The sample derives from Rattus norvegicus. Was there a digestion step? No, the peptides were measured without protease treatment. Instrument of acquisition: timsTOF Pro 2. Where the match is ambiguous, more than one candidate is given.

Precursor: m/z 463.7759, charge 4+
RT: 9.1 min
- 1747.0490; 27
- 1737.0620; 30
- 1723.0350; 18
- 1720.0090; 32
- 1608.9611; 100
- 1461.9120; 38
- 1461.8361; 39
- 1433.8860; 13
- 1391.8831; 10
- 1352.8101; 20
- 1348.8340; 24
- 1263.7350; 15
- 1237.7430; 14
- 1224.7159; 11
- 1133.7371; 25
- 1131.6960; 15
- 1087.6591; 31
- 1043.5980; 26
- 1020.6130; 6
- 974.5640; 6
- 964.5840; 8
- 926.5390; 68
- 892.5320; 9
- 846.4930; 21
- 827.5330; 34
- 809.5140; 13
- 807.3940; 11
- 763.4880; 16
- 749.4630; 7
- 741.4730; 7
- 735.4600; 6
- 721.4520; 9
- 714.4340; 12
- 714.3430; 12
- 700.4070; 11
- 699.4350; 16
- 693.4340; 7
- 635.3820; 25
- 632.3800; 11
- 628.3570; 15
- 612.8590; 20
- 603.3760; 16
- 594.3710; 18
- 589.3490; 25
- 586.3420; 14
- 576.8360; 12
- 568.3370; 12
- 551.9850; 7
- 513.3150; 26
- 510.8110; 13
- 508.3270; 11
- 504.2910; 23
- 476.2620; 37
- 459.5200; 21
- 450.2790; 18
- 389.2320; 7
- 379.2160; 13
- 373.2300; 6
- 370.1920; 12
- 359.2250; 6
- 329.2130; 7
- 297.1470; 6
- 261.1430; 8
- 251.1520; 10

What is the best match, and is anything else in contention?
DKAGKKHLKEKISKLE
Certainty: 99%

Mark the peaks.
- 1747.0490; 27 ?
- 1737.0620; 30 y15
- 1723.0350; 18 ?
- 1720.0090; 32 y15-NH3
- 1608.9611; 100 y14
- 1461.9120; 38 ?
- 1461.8361; 39 ?
- 1433.8860; 13 ?
- 1391.8831; 10 ?
- 1352.8101; 20 y11
- 1348.8340; 24 ?
- 1263.7350; 15 b11
- 1237.7430; 14 ?
- 1224.7159; 11 y10
- 1133.7371; 25 ?
- 1131.6960; 15 ?
- 1087.6591; 31 y9
- 1043.5980; 26 ?
- 1020.6130; 6 ?
- 974.5640; 6 y8
- 964.5840; 8 ?
- 926.5390; 68 parent(2+)
- 892.5320; 9 ?
- 846.4930; 21 y7
- 827.5330; 34 ?
- 809.5140; 13 ?
- 807.3940; 11 ?
- 763.4880; 16 ?
- 749.4630; 7 ?
- 741.4730; 7 ?
- 735.4600; 6 ?
- 721.4520; 9 ?
- 714.4340; 12 ?
- 714.3430; 12 ?
- 700.4070; 11 y6-NH3
- 699.4350; 16 y6-H2O
- 693.4340; 7 ?
- 635.3820; 25 ?
- 632.3800; 11 b11(2+)
- 628.3570; 15 b6
- 612.8590; 20 y10(2+)
- 603.3760; 16 ?
- 594.3710; 18 ?
- 589.3490; 25 y5
- 586.3420; 14 ?
- 576.8360; 12 ?
- 568.3370; 12 b10(2+)
- 551.9850; 7 ?
- 513.3150; 26 y13(3+)
- 510.8110; 13 ?
- 508.3270; 11 ?
- 504.2910; 23 ?
- 476.2620; 37 y4
- 459.5200; 21 parent-NH3(4+)
- 450.2790; 18 ?
- 389.2320; 7 y3
- 379.2160; 13 b10(3+)
- 373.2300; 6 ?
- 370.1920; 12 ?
- 359.2250; 6 y6(2+)
- 329.2130; 7 internal KIS
- 297.1470; 6 b3-H2O
- 261.1430; 8 y2
- 251.1520; 10 internal HL

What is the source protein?
Microtubule-associated protein 1A (Map1a, P34926), residues 398 to 413 (shared; other genes: 2).

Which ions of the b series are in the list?
b6, b10 and b11.